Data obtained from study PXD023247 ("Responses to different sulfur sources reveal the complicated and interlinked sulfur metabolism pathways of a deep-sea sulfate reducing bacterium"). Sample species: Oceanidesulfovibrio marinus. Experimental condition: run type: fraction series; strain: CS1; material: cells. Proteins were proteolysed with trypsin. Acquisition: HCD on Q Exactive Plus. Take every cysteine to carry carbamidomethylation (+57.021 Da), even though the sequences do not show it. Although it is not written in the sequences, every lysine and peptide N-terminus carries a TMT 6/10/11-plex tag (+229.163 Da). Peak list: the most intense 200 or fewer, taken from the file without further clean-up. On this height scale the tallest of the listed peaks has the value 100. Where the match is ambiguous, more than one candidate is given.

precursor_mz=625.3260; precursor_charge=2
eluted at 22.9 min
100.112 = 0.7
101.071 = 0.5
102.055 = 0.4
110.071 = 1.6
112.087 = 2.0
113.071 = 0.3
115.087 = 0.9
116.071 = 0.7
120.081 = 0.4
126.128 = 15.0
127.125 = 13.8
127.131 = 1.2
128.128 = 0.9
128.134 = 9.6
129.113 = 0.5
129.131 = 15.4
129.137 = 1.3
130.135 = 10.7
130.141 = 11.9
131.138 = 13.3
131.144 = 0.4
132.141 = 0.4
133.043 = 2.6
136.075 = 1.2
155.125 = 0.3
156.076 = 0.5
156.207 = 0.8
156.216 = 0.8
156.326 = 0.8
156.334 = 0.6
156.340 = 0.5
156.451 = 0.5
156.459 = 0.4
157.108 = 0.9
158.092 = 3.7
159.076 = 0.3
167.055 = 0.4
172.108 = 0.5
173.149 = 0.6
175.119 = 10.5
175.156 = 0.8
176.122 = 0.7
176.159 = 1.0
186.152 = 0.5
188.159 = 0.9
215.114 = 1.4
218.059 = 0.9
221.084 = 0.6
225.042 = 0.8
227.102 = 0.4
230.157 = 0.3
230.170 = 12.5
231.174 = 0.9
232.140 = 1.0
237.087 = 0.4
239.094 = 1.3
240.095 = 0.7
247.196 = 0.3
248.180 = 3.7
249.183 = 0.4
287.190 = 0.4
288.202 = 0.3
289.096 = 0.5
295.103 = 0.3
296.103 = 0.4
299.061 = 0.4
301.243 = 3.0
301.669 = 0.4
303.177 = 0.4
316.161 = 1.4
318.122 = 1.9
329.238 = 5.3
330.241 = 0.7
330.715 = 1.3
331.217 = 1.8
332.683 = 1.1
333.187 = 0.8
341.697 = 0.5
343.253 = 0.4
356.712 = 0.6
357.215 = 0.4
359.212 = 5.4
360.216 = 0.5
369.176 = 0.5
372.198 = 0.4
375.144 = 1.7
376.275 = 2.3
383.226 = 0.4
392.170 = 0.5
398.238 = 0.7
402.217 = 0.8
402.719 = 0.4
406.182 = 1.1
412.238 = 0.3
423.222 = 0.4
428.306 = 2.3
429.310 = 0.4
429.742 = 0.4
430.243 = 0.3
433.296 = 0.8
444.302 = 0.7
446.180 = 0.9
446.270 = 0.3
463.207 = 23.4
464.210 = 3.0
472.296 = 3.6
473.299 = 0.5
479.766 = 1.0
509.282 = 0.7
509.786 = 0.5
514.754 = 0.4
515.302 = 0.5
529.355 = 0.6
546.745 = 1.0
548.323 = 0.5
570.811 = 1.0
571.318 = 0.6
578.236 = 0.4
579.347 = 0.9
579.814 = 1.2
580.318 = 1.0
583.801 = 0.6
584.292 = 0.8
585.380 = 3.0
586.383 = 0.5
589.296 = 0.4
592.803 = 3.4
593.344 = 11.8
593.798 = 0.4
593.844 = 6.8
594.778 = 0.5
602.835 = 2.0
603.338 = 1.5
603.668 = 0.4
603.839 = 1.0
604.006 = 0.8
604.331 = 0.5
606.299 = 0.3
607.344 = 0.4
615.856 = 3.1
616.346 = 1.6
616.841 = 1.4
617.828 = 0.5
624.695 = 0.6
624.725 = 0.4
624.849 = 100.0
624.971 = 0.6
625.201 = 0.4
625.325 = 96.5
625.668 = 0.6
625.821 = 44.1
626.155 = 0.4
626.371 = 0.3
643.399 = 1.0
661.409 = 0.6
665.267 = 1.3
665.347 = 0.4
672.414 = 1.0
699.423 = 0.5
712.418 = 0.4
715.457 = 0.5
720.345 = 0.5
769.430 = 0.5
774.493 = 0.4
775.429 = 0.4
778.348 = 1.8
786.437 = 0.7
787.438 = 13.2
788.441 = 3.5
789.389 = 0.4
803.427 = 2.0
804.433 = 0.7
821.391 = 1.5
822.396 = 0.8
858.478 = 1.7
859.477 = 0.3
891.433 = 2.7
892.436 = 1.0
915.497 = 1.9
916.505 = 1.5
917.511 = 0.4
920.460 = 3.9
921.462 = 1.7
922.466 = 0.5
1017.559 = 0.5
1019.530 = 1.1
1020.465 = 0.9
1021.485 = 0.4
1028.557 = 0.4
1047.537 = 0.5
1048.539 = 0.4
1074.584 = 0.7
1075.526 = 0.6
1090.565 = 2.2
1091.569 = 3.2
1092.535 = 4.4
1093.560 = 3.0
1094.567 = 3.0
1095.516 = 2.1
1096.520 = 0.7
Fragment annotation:
175.119,y1 +R
392.170,y3 +GC
463.207,y4 +A
578.236,y5 +D
665.267,y6 +S
778.348,y7 +L
891.433,y8 +L
359.212,b1 +E
472.296,b2 +L
585.380,b3 +L
672.414,b4 +S
787.438,b5 +D
858.478,b6 +A
915.497,b7 +G
1075.526,b8 +C
157.108,y1-H2O
158.092,y1-NH3
318.122,y2-NH3
375.144,y3-NH3
446.180,y4-NH3
769.430,b5-H2O
331.217,a1
444.302,a2
1047.537,a8
625.325,precursor^2+
289.096,int AGC
102.055,immonium E
112.087,immonium R-NH3
129.113,immonium R
133.043,immonium C(cam)
230.170,tag ion
126.128,tag reporter
127.125,tag reporter
127.131,tag reporter
128.128,tag reporter
128.134,tag reporter
129.131,tag reporter
129.137,tag reporter
130.135,tag reporter
130.141,tag reporter
131.138,tag reporter
131.144,tag reporter
132.141,tag reporter 13C
176.122,y1 13C
231.174,tag ion 13C
360.216,b1 13C
464.210,y4 13C
473.299,b2 13C
586.383,b3 13C
625.821,precursor^2+ 13C
788.441,b5 13C
859.477,b6 13C
892.436,y8 13C
916.505,b7 13C
917.511,b7 13C2
1048.539,a8 13C
Top hit: ELLSDAGCR, secure, 99%
Elemental formula: C48[13C]4H89N14[15N]O18S
Precursor error: +3.1 ppm
Explained intensity: 58%
Bond coverage: 8 of 8
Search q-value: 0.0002